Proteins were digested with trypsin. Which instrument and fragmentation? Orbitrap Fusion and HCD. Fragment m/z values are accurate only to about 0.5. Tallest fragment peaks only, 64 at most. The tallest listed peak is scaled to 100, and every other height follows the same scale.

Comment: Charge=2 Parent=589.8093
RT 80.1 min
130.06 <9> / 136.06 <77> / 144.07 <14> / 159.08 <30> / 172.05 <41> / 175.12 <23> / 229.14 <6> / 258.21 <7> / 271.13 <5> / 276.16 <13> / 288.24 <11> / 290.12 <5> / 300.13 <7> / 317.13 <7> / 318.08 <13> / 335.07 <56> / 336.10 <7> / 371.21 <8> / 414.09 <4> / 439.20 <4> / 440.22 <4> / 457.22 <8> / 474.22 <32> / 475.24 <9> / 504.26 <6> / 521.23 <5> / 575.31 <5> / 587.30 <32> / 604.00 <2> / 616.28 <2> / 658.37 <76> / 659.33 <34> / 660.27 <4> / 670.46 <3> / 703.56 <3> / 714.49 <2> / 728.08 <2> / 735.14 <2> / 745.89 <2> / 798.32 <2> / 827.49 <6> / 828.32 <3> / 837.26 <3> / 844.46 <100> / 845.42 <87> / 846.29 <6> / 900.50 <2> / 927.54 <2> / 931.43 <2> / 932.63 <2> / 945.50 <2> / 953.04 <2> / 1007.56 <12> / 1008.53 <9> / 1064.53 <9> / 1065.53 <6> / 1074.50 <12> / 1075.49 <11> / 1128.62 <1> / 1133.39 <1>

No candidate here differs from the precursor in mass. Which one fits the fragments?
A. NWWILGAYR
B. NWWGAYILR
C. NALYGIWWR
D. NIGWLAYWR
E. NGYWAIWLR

NGYWAIWLR, candidate E. Looking at matched b and y ions, we get 4 for A, 5 for B, 3 for C, 2 for D and 12 for E.

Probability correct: 99%
Fragment matches: imm. Y 136.06; a(2) 144.07; imm. W 159.08; b(2) 172.05; y(1) 175.12; y(2)-NH3 271.13; y(2) 288.24; b(3)-H2O 317.13; b(3)-NH3 318.08; b(3) 335.07; y(3)-NH3 457.22; y(3) 474.22; y(3) isotope 475.24; b(4) 521.23; b(5)-NH3 575.31; y(4) 587.30; y(5) 658.37; y(5) isotope 659.33; y(6)-NH3 827.49; y(6)-NH3 isotope 828.32; y(6) 844.46; y(7) 1007.56; y(7) isotope 1008.53; y(8) 1064.53; y(8) isotope 1065.53